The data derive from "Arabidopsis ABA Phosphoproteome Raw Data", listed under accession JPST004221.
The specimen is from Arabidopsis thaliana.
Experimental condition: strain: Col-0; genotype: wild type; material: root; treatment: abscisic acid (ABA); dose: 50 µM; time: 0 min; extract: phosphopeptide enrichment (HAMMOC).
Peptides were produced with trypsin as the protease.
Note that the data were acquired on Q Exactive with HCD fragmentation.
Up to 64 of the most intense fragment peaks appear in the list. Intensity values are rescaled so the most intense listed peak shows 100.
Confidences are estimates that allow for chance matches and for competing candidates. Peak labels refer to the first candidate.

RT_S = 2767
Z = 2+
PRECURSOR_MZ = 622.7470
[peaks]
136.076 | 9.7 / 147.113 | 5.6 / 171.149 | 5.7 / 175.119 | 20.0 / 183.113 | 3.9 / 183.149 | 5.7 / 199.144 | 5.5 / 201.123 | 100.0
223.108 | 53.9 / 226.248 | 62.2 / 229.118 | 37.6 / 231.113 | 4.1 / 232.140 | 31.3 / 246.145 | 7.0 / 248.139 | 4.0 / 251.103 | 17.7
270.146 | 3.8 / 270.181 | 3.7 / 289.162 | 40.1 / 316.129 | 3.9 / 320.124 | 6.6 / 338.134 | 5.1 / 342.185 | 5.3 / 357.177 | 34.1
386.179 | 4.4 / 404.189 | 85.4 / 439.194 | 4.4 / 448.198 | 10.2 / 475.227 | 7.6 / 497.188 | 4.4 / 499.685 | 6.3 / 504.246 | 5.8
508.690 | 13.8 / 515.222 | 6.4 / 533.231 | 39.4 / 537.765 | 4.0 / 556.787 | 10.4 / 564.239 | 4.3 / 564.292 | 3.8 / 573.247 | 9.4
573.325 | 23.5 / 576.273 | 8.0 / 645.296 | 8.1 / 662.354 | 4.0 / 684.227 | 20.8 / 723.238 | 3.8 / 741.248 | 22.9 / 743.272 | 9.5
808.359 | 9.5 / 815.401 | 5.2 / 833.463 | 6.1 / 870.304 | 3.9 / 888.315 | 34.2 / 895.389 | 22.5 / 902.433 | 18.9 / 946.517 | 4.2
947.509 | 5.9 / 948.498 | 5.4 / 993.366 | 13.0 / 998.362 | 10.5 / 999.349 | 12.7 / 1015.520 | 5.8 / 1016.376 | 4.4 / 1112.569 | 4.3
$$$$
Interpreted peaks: 175.12: y_1+, 232.14: y_2+, 289.16: y_3+, 404.19: y_4+, 533.23: y_5+, 684.23: y_6+, 741.25: y_7+, 888.32: y_8+, 1016.38: y_9+, 508.69: y_9++, 229.12: b_2+, 357.18: b_3+, 504.25: b_4+, 386.18: y_4-H2O+, 515.22: y_5-H2O+, 723.24: y_7-H2O+, 870.30: y_8-H2O+, 998.36: y_9-H2O+, 999.35: y_9-NH3+, 499.69: y_9-H2O++, 201.12: a_2+
Putative peptide: DIQFGC(+47.98)EDGGR, 0.90
Mods: trioxidation on C6
Theoretical neutral mass: 1243.4775 Da
Precursor error: +1.5 ppm
Intensity explained: 56%
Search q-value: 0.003
Order not fixed by the main ion series: D1-I2